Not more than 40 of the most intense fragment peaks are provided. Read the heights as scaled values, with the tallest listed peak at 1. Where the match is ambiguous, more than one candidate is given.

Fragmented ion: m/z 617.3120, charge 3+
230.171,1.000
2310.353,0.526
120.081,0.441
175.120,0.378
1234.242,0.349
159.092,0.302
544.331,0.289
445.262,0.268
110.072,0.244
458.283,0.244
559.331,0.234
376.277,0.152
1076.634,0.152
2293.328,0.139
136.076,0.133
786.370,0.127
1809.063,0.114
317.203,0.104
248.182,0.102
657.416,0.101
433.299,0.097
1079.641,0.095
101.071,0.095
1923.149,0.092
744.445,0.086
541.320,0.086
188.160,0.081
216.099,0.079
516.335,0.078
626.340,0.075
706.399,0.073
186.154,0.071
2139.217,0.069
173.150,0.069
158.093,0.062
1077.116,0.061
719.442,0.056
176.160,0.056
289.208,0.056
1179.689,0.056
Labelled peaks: 175.12 -> y1; 626.34 -> y5; 786.37 -> y6; 458.28 -> b1; 559.33 -> b2; 706.40 -> b3; 158.09 -> y1-NH3; 541.32 -> b2-H2O; 110.07 -> imm H; 120.08 -> imm F; 159.09 -> imm W; 230.17 -> intact tag
Candidate: [TMT6plex]-K[Succinyl]TFTAWC[Carbamidomethyl]NSHLR
Confidence: 90%
Elemental formula: C79[13C]4H125N22[15N]O23S | Calculated monoisotopic mass: 1848.9144 Da | Precursor mass error: -0.1 ppm | Backbone bonds with an ion: 6 of 11 | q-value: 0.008

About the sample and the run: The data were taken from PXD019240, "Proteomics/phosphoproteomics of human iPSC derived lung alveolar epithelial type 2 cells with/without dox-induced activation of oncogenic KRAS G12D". The origin of the sample is Homo sapiens. Sample conditions: strain: iPSC line with NKX2-1 GFP and SFTPC tdTomato reporters; material: iPSC-derived alveolar epithelial type 2 cells; genotype: doxycycline-inducible KRAS G12D in AAVS1; extract: whole proteome; tmt mix: doxycycline vs vehicle. Enzyme used for proteolysis: trypsin. Mass spectrometer: Q Exactive HF-X. The peak lists were processed by MaxQuant, which moves fragments of known charge to their 1+ m/z.